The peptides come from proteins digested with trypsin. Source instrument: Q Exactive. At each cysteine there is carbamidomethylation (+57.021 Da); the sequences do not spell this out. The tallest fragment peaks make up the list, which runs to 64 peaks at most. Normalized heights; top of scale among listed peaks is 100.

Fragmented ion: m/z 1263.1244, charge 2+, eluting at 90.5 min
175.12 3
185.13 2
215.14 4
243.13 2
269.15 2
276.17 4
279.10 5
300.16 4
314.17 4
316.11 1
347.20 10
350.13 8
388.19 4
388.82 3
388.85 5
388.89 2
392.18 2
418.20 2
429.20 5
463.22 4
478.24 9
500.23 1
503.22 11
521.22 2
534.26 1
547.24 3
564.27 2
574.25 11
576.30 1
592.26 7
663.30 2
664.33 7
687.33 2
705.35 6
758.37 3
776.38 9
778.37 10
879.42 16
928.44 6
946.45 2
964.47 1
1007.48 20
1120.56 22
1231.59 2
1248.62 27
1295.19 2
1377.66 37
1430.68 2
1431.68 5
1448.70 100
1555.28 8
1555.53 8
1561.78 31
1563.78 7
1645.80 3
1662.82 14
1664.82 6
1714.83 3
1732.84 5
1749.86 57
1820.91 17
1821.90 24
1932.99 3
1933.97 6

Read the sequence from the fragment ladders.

The 2+ precursor ion, m/z 1263.1244, has neutral mass 2524.234 Da.

Starting from water plus a proton (19.018), the y series reads from the C-terminus:
y1 175.12: +156.10 = R
y2 276.17: +101.05 = T
y3 347.20: +71.03 = A
y4 478.24: +131.04 = M
y5 664.33: +186.09 = W
y6 778.37: +114.04 = N
y7 879.42: +101.05 = T
y8 1007.48: +128.06 = Q
y9 1120.56: +113.08 = L/I
y10 1248.62: +128.06 = Q
y11 1377.66: +129.04 = E
y12 1448.70: +71.04 = A
y13 1561.78: +113.08 = L/I
y14 1662.82: +101.04 = T
y15 1749.86: +87.04 = S
y16 1820.91: +71.05 = A
Subtract the last y ion from the whole peptide (MH+): 704.33 = a gap, left open

b series, read from the N-terminus, starting from a proton (1.007):
b2 243.13: +242.12 = maybe E + L/I, or K + N; order not shown
b4 521.22: +278.09 = maybe D + Y, or F + M, or M + M(+15.99); order not shown
b5 592.26: +71.04 = A
b6 705.35: +113.09 = L/I
b7 776.38: +71.03 = A
b9 964.47: +188.09 = maybe S + T; order not shown

Result: (242.12 Da)(278.09 Da)ALASTLAEQLQTNWMATR, incomplete where a mass is shown. Read L as L or I.

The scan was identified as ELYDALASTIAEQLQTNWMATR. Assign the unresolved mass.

Gap 242.12 -> EL (242.127)
Gap 278.09 -> YD (278.090)
Calculated mass 2524.227 Da; observed 2524.234 Da.

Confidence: confident
Peak annotations: 175.12 y_1+ | 185.13 int AL | 215.14 a_2+ | 243.13 b_2+ | 276.17 y_2+ | 279.10 int YD | 300.16 int DAL | 314.17 int IAE | 347.20 y_3+ | 350.13 int YDA | 388.19 b_3-H2O+ | 392.18 int LYD | 463.22 int LYDA | 478.24 y_4+ | 503.22 b_4-H2O+ | 521.22 b_4+ | 564.27 a_5+ | 574.25 b_5-H2O+ | 592.26 b_5+ | 664.33 y_5+ | 687.33 b_6-H2O+ | 705.35 b_6+ | 758.37 b_7-H2O+ | 776.38 b_7+ | 778.37 y_6+ | 879.42 y_7+ | 946.45 b_9-H2O+ | 964.47 b_9+ | 1007.48 y_8+ | 1120.56 y_9+ | 1231.59 y_10-NH3+ | 1248.62 y_10+ | 1377.66 y_11+ | 1430.68 y_12-H2O+ | 1431.68 y_12-NH3+ | 1448.70 y_12+ | 1561.78 y_13+ | 1645.80 y_14-NH3+ | 1662.82 y_14+ | 1732.84 y_15-NH3+ | 1749.86 y_15+ | 1820.91 y_16+ | 1821.90 y_16+ 13C | 1933.97 y_17+